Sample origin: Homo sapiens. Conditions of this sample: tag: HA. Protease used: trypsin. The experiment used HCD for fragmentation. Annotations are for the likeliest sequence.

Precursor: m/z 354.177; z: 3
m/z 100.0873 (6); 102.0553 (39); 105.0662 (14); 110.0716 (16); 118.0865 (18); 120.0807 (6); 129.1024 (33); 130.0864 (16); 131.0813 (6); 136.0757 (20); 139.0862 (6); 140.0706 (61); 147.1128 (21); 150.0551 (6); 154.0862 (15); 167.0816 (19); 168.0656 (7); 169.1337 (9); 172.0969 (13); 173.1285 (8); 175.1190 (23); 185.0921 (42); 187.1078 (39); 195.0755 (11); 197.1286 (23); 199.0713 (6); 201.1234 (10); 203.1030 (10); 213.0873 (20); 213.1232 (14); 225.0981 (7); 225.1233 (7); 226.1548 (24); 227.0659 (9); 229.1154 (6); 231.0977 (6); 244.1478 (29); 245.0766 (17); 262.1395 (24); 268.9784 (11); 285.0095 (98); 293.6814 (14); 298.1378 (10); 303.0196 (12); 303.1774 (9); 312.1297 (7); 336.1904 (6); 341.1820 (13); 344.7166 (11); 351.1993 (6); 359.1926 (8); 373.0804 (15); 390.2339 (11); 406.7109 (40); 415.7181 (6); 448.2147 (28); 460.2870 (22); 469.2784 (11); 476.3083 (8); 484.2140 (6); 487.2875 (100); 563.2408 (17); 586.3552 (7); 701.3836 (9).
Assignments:
y4: 487.2875
y7-H2O++: 406.7109
a1: 102.0553
y3-NH3++: 187.1078
y1-H2O: 129.1024
y4++: 244.1478
y2: 262.1395
y1: 147.1128
b2-H2O: 213.0873
y1-NH3: 130.0864
y5++: 293.6814
internal PKD: 341.1820
y3: 390.2339
y4-H2O: 469.2784
a2: 203.1030
y6: 701.3836
y5: 586.3552
b2: 231.0977
y6++: 351.1993
y7++: 415.7181
ID: ETEDVPKDK 99%
Elemental formula: C44H73N11O19
Calculated monoisotopic mass: 1059.5084 Da
Explained intensity: 39%
Bond coverage: 7 of 8
Organism: Homo sapiens